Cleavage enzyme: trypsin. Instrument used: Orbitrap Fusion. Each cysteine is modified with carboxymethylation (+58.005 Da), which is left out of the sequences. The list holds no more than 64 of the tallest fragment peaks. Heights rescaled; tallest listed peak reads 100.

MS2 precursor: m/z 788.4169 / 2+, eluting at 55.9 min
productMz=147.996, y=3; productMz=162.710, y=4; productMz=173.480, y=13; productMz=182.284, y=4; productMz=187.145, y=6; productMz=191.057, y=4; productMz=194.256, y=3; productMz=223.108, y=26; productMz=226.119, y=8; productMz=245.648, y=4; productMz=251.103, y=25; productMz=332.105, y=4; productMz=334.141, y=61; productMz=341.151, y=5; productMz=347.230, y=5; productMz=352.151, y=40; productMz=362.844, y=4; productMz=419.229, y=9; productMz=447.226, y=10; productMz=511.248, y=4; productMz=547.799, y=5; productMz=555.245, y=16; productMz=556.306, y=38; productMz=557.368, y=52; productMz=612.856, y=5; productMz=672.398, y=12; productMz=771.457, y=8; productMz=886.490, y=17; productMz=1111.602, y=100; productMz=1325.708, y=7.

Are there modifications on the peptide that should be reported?
Modifications to report: none.

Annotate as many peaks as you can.
a2+ 223.108 | int PQ 226.119 | b2+ 251.103 | b3-H2O+ 334.141 | y3+ 347.230 | b3+ 352.151 | b4-H2O+ 447.226 | int PQDVD 555.245 | y10++ 556.306 | y5+ 557.368 | y6+ 672.398 | y7+ 771.457 | y8+ 886.490 | y10+ 1111.602

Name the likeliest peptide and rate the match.
SYTLPQDVDPLSLK
Reliability: 0.99

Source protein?
SHSP domain-containing protein (MEDL_53683, A0A8S3UD50), residues 134 to 147.

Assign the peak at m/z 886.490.
The peak at m/z 886.490 is the ion y8+, which here means the last 8 residues (DVDPLSLK), charge 1+.

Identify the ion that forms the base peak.
At m/z 1111.602: y10+, corresponding to the last 10 residues (PQDVDPLSLK), charge 1+.